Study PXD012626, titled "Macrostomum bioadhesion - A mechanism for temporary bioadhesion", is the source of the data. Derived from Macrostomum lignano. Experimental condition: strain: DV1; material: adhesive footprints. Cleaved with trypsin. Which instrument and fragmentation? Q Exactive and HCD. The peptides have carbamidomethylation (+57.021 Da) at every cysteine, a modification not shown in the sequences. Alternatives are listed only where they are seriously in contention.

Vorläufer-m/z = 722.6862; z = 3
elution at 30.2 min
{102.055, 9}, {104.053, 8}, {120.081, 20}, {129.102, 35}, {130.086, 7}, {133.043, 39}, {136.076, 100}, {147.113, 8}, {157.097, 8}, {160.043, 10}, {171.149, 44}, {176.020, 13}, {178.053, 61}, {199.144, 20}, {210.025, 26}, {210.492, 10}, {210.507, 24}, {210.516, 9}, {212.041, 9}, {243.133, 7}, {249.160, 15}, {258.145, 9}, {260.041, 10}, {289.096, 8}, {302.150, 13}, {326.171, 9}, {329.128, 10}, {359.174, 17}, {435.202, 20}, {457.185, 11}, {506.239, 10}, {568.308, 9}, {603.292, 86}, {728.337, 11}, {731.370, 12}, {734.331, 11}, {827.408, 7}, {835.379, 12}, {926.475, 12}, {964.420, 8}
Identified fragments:
102.06	E immonium
104.05	M immonium
129.10	y1-H2O
130.09	y1-NH3
133.04	C(cam) immonium
136.08	Y immonium
147.11	y1
171.15	a2
199.14	b2
243.13	LE internal
258.15	y2-NH3
289.10	CQ internal
302.15	y5(2+)
329.13	PAC internal
359.17	b3
435.20	y3
457.19	PACQ internal
506.24	y4
568.31	PKDQV internal
603.29	y5
731.37	PKDQVY internal
734.33	y6
827.41	b7
835.38	y7
926.48	b8
964.42	y8
Proposed sequence: VVCPKDQVYLETMPACQK
Posterior probability: 99%
Next best: -
Elemental formula: C93H152N24O29S3; Intensity explained: 69%; Backbone bonds with an ion: 11 of 17; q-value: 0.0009; Measured neutral mass: 2165.037 Da; Order not shown by the fragments: P4-Q7, Y9-L10, C16-Q17